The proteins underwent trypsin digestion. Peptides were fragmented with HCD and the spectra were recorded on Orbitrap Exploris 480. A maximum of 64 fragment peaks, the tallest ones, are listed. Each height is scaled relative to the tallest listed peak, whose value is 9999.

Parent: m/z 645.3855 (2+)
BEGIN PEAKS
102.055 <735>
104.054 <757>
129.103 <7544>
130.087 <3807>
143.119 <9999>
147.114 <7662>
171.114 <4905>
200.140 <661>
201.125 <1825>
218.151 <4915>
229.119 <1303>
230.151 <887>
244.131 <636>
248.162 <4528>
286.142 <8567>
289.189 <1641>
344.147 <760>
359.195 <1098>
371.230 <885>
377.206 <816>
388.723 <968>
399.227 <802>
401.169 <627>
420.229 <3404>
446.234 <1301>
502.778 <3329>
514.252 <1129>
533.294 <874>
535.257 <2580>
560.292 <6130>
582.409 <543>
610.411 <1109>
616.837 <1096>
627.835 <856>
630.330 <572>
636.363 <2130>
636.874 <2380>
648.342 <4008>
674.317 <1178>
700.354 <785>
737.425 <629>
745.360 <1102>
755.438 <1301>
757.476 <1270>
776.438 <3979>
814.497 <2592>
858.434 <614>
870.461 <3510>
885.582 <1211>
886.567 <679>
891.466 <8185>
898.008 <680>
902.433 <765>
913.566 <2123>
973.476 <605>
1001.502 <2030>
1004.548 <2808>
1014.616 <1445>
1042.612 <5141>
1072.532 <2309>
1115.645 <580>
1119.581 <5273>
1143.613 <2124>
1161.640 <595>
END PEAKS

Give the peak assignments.
  147.114 y1
  248.162 y2
  377.206 y3
  533.294 y5
  610.411 b5
  757.476 b6
  814.497 b7
  913.566 b8
  1042.612 b9
  129.103 y1-H2O
  130.087 y1-NH3
  230.151 y2-H2O
  359.195 y3-H2O
  1115.645 y10-H2O
  582.409 a5
  1014.616 a9
  636.874 precursor-NH3 2+
  102.055 imm(E)

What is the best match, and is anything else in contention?
RVLQLFGVETK
P(correct): 0.99
Likely also present: GLDLDKLDMAAK (2+), giving b2 171.114, y2 218.151, b3 286.142, y3 289.189, b4 399.227, y4 420.229, b5 514.252, y5 535.257, y6 648.342, b7 755.438, y7 776.438, b8 870.461, y8 891.466, b9 1001.502, y9 1004.548, y10 1119.581